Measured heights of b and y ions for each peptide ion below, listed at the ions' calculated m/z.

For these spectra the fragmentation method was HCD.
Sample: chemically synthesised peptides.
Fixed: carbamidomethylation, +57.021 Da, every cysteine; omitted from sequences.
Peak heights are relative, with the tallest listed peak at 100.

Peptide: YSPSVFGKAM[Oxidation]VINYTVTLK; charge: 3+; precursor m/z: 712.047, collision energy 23
251.1026/38 b2
534.2559/4 b5
724.4240/4 y6
727.4078/21 y13^2+
800.9420/63 y14^2+
838.4669/21 y7
850.4762/21 y15^2+
893.9922/25 y16^2+
942.5186/100 y17^2+
951.5510/8 y8
986.0346/8 y18^2+

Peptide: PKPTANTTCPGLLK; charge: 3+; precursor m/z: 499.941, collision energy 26
147.1128/12 y1
226.1550/29 b2
260.1969/8 y2
264.1812/13 y5^2+
305.1714/1 b6^2+
344.1965/14 y6^2+
355.6952/7 b7^2+
373.2809/2 y3
394.7204/8 y7^2+
406.2191/5 b8^2+
430.3024/7 y4
445.2442/5 y8^2+
486.2344/5 b9^2+
495.2926/5 b5
527.3552/100 y5
563.2715/2 b11^2+
609.3355/14 b6
619.8135/6 b12^2+
636.8345/19 y12^2+
687.3858/85 y6
700.8820/7 y13^2+
710.3832/10 b7
788.4335/50 y7
811.4308/9 b8
889.4811/17 y8
971.4615/3 b9
1003.5241/2 y9

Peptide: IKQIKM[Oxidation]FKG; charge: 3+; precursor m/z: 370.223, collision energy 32
204.1343/100 y2
242.1863/60 b2
313.6702/8 y5^2+
351.2027/54 y3
370.2449/93 b3
379.7333/4 b6^2+
434.2415/67 y7^2+
483.3289/7 b4
498.2381/34 y4
498.2890/32 y8^2+
626.3331/48 y5
739.4171/44 y6
867.4757/15 y7

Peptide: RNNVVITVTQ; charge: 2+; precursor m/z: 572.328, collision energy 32
147.0764/93 y1
248.1241/100 y2
292.1692/8 b5^2+
347.1925/3 y3
348.7112/4 b6^2+
385.1942/3 b3
399.2350/8 b7^2+
448.2402/4 y4
484.2627/18 b4
499.2931/6 b9^2+
583.3311/39 b5
696.4152/44 b6
797.4628/44 b7
896.5312/48 b8
997.5789/27 b9

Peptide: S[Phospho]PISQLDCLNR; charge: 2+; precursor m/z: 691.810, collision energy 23
175.1190/6 y1
265.0584/3 b2
289.1619/7 y2
378.1425/51 b3
402.2459/3 y3
459.7267/2 y7^2+
465.1745/7 b4
503.2427/4 y8^2+
559.7848/11 y9^2+
562.2766/12 y4
593.2331/4 b5
677.3035/25 y5
706.3171/5 b6
790.3876/25 y6
821.3441/4 b7
918.4462/23 y7
1005.4782/100 y8
1094.4587/1 b9
1118.5623/4 y9
1208.5017/1 b10

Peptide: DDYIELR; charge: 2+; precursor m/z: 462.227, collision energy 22
175.1190/7 y1
231.0612/48 b2
265.6685/1 y4^2+
288.2030/21 y2
347.2001/38 y5^2+
394.1245/41 b3
404.7136/2 y6^2+
417.2456/100 y3
507.2086/6 b4
530.3297/99 y4
636.2512/2 b5
693.3930/67 y5
808.4199/2 y6

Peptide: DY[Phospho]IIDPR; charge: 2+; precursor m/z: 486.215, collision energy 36
175.1190/20 y1
272.1717/100 y2
359.0639/42 b2
387.1987/1 y3
472.1479/7 b3
500.2827/2 y4
613.3668/3 y5
856.3964/2 y6

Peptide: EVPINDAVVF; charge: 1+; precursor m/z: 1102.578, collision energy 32
229.1183/28 b2
265.1547/8 y2
326.1711/28 b3
439.2551/8 b4
553.2980/4 b5
739.3621/100 b7
838.4305/40 b8
874.4669/12 y8

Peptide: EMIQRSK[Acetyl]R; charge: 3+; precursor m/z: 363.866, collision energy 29
175.1190/9 y1
294.6824/25 y4^2+
345.2245/2 y2
358.7117/92 y5^2+
415.2538/100 y6^2+
432.2565/11 y3
480.7740/24 y7^2+

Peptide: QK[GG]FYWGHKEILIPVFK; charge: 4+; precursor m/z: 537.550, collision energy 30
147.1128/7 y1
197.1284/12 y3^2+
245.6548/34 y4^2+
294.1812/37 y2
302.1969/1 y5^2+
371.2037/2 b2
393.2496/9 y3
490.3024/100 y4
515.6052/3 b11^3+
518.2722/2 b3
543.9766/3 y13^3+
603.3865/10 y5
612.3792/1 y10^2+
640.8899/5 y11^2+
659.8200/4 b9^2+
716.3621/11 b10^2+
716.4705/2 y6
733.9296/3 y12^2+
772.9041/21 b11^2+
815.4612/2 y13^2+
958.5972/1 y8
1061.4951/2 b7

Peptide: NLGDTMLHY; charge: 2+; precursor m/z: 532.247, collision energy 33
182.0812/8 y1
228.1343/29 b2
285.1557/3 b3
319.1401/95 y2
400.1827/1 b4
432.2242/20 y3
475.2260/2 y8^2+
501.2303/2 b5
563.2646/12 y4
664.3123/21 y5
779.3392/14 y6
836.3607/100 y7
949.4448/4 y8

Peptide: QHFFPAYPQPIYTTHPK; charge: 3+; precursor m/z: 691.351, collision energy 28
147.1128/7 y1
244.1656/19 y2
266.1248/4 b2
381.2245/3 y3
413.1932/9 b3
446.2110/4 b7^2+
478.7636/27 y8^2+
560.2616/9 b4
583.3198/4 y5
591.3193/20 y10^2+
607.2931/3 b10^2+
663.8351/3 b11^2+
728.3515/24 b6
746.3832/24 y6
846.4145/3 b14^2+
859.4672/7 y7
891.4148/56 b7
956.5200/100 y8
1084.5786/4 y9
1116.5261/4 b9
1181.6313/11 y10

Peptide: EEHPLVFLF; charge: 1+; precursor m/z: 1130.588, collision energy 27
396.1514/44 b3
493.2041/10 b4
606.2882/42 b5
705.3566/100 b6
735.4440/56 y6
852.4250/73 b7
872.5029/18 y7
965.5091/68 b8